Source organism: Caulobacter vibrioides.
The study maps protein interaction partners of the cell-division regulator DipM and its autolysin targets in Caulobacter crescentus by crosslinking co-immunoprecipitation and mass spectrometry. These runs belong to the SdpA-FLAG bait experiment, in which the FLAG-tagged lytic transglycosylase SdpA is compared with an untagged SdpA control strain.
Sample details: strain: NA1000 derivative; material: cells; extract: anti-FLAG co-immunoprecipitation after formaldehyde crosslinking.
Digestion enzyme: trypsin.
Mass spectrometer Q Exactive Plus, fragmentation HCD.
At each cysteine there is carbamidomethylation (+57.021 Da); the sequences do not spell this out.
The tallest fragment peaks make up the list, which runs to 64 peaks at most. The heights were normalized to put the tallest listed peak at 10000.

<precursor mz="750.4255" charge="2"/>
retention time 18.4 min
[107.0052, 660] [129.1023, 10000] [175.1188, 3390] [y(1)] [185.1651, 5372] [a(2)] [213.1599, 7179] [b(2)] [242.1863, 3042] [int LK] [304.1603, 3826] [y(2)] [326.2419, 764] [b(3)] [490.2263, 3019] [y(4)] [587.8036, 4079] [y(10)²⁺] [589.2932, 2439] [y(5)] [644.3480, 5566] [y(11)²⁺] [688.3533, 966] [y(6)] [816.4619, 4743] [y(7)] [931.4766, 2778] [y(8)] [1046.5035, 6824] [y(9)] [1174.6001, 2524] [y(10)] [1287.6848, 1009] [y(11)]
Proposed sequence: LVLKDDKVVGEER
Est. probability: 99%
Monoisotopic mass: 1498.8355 Da
Precursor mass error: +0.6 ppm
Backbone bonds with an ion: 10 of 12
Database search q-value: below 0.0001
Protein's organism: Caulobacter vibrioides
Residues whose order the peaks leave open: L1-V2, G10-E11